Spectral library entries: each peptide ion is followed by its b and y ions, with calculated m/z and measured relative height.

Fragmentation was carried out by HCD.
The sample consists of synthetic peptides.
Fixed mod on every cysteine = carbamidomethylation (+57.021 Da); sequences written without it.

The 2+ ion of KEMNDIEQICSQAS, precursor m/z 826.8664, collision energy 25
| 177.087 | 111 | y2
| 305.146 | 112 | y3
| 392.178 | 122 | y4
| 552.208 | 362 | y5
| 618.255 | 137 | b5
| 631.281 | 176 | b10²⁺
| 665.292 | 123 | y6
| 731.339 | 450 | b6
| 738.827 | 189 | b12²⁺
| 774.345 | 655 | b13²⁺
| 860.382 | 365 | b7
| 988.440 | 298 | b8
| 1101.525 | 1000 | b9
| 1261.555 | 354 | b10
| 1348.587 | 193 | b11

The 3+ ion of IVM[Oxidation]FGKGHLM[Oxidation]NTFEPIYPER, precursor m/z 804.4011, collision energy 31
| 175.119 | 153 | y1
| 213.160 | 294 | b2
| 360.195 | 228 | b3
| 387.711 | 156 | y6²⁺
| 401.214 | 228 | y3
| 500.276 | 39 | b9²⁺
| 564.278 | 202 | y4
| 564.285 | 202 | b5
| 573.794 | 50 | b10²⁺
| 677.362 | 36 | y5
| 681.339 | 44 | b12²⁺
| 774.414 | 1000 | y6
| 819.394 | 94 | b14²⁺
| 860.412 | 75 | y14²⁺
| 886.460 | 69 | b8
| 903.457 | 271 | y7
| 924.459 | 52 | y15²⁺
| 952.970 | 115 | y16²⁺
| 1026.504 | 171 | y17²⁺
| 1050.526 | 260 | y8
| 1100.022 | 107 | y18²⁺
| 1151.573 | 101 | y9
| 1265.616 | 86 | y10

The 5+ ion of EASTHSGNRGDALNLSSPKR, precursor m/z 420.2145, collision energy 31
| 175.119 | 326 | y1
| 200.637 | 209 | y3²⁺
| 244.153 | 128 | y4²⁺
| 287.669 | 126 | y5²⁺
| 303.214 | 70 | y2
| 344.211 | 99 | y6²⁺
| 389.167 | 35 | b4
| 400.267 | 653 | y3
| 401.233 | 67 | y7²⁺
| 487.299 | 695 | y4
| 495.602 | 26 | y14³⁺
| 524.613 | 69 | y15³⁺
| 570.299 | 157 | y16³⁺
| 574.331 | 1000 | y5
| 687.415 | 167 | y6
| 742.900 | 17 | y14²⁺
| 786.416 | 67 | y15²⁺
| 801.458 | 79 | y7

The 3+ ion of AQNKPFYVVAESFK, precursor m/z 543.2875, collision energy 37
| 147.113 | 283 | y1
| 200.103 | 383 | b2
| 291.150 | 8 | y5²⁺
| 294.181 | 340 | y2
| 314.146 | 79 | b3
| 340.684 | 22 | y6²⁺
| 343.685 | 7 | b6²⁺
| 381.213 | 562 | y3
| 425.216 | 85 | b7²⁺
| 442.241 | 79 | b4
| 474.751 | 13 | b8²⁺
| 510.256 | 309 | y4
| 524.285 | 7 | b9²⁺
| 539.294 | 34 | b5
| 545.284 | 12 | y9²⁺
| 581.293 | 1000 | y5
| 593.811 | 30 | y10²⁺
| 657.858 | 17 | y11²⁺
| 680.361 | 949 | y6
| 686.362 | 230 | b6
| 779.430 | 308 | y7
| 849.425 | 281 | b7
| 942.493 | 116 | y8
| 948.494 | 91 | b8
| 1089.562 | 50 | y9
| 1186.614 | 155 | y10

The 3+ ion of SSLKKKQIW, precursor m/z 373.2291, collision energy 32
| 175.071 | 382 | b2
| 205.097 | 1000 | y1
| 318.181 | 134 | y2
| 400.753 | 152 | b7²⁺
| 415.766 | 254 | y6²⁺
| 457.295 | 126 | b8²⁺
| 472.308 | 234 | y7²⁺
| 515.824 | 343 | y8²⁺
| 574.335 | 178 | y4
| 702.430 | 397 | y5
| 830.525 | 247 | y6

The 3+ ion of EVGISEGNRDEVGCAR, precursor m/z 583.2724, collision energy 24
| 175.119 | 4 | y1
| 229.118 | 52 | b2
| 286.140 | 30 | b3
| 399.224 | 14 | b4
| 406.187 | 4 | y3
| 463.208 | 47 | y4
| 538.749 | 13 | y9²⁺
| 562.277 | 33 | y5
| 567.259 | 155 | y10²⁺
| 631.781 | 139 | y11²⁺
| 675.297 | 1000 | y12²⁺
| 691.319 | 14 | y6
| 731.839 | 38 | y13²⁺
| 751.831 | 5 | b14²⁺
| 760.350 | 543 | y14²⁺
| 809.884 | 16 | y15²⁺

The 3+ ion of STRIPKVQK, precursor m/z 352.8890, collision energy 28
| 147.113 | 534 | y1
| 173.098 | 77 | b3²⁺
| 189.087 | 145 | b2
| 275.171 | 263 | y2
| 300.197 | 184 | y5²⁺
| 345.188 | 1000 | b3
| 374.240 | 555 | y3
| 391.748 | 326 | b7²⁺
| 434.790 | 122 | y7²⁺
| 455.777 | 118 | b8²⁺
| 458.272 | 828 | b4
| 485.314 | 424 | y8²⁺
| 502.335 | 226 | y4
| 599.388 | 411 | y5
| 683.420 | 302 | b6